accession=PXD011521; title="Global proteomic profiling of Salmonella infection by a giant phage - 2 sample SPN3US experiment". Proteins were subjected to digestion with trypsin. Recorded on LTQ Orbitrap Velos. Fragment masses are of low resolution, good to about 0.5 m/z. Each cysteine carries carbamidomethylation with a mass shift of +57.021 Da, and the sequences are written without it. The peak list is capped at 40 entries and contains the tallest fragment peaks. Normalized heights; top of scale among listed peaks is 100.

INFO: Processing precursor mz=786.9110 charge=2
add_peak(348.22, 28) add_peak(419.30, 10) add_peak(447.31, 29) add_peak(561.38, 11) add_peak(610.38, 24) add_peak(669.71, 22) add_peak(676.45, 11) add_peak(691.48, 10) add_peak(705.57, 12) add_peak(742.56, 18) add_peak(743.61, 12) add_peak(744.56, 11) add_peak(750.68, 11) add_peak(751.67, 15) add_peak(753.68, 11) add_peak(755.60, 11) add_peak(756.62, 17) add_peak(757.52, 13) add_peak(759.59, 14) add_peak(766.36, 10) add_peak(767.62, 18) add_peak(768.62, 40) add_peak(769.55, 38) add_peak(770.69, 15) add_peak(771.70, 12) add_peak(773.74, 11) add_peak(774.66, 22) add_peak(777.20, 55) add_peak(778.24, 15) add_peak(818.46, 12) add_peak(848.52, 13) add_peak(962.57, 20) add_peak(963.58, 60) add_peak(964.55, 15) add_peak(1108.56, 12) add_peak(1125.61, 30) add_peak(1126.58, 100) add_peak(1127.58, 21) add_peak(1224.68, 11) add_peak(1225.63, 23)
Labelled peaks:
b3+	348.22
a4+	419.30
b4+	447.31
y5+	561.38
b5+	610.38
y6+	676.45
prec-H2O++	777.20
y8+	848.52
y9+	962.57
y10-NH3+	1108.56
y10+	1125.61
y11+	1224.68
b11+	1225.63
Peptide matches: {"AYLVYNATDTLTVK at M+1": "55%", "AYLVYN[+0.9840]ATDTLTVK": "35%"}
Measured neutral mass: 1571.807 Da (M+1 peak)